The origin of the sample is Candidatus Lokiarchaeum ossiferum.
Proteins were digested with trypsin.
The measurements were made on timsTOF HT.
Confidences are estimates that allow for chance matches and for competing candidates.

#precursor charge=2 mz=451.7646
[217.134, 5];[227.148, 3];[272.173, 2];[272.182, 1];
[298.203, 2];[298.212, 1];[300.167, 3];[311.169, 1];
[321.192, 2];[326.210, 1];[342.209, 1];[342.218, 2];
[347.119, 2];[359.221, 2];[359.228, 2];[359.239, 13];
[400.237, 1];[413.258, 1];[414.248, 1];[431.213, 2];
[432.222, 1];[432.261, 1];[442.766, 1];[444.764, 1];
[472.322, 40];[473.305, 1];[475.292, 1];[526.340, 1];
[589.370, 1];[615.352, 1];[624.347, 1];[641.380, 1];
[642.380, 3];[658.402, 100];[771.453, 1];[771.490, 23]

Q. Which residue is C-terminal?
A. R, arginine.

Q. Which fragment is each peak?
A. a2 at 217.134 | int ILA at 298.212 | y5-NH3²⁺ at 321.192 | y3-NH3 at 342.218 | y3 at 359.239 | b3 at 431.213 | precursor-H2O²⁺ at 442.766 | y4 at 472.322 | int LWIL at 526.340 | y5-NH3 at 641.380 | y5 at 658.402 | y6 at 771.490

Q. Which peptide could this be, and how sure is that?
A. MLWILAR (98%)

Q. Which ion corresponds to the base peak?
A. m/z 658.402 = y5; the last 5 residues (WILAR), charge 1+.

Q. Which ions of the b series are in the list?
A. b3.

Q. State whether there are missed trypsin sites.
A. Zero.